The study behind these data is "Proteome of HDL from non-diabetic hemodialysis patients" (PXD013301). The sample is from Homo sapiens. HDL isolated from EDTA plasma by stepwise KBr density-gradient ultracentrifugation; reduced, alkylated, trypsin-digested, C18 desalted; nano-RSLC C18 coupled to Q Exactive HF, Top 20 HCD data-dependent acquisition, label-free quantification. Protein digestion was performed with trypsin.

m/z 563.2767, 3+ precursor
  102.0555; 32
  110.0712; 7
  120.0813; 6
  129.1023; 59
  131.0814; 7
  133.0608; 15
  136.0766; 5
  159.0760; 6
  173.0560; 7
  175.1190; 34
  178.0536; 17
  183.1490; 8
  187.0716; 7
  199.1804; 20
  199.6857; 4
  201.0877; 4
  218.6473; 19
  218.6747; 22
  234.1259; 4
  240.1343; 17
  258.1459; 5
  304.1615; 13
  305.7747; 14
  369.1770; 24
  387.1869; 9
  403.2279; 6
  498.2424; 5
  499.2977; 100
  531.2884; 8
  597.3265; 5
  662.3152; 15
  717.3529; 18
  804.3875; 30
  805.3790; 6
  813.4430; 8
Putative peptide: [Carbamidomethyl]-VTEPISAESGEQVER (75%) or another sequence or form (25%)
Observed mass: 1686.808 Da
Assigned peaks: 102.0555 [immonium E]; 129.1023 [a1]; 131.0814 [internal-SA-CO]; 159.0760 [internal-SA]; 175.1190 [y1]; 187.0716 [internal-GE]; 201.0877 [internal-AE]; 240.1343 [b2-H2O]; 258.1459 [b2]; 304.1615 [y2]; 369.1770 [b3-H2O]; 387.1869 [b3]; 403.2279 [y3]; 531.2884 [y4]; 597.3265 [b5]; 717.3529 [y6]; 804.3875 [y7]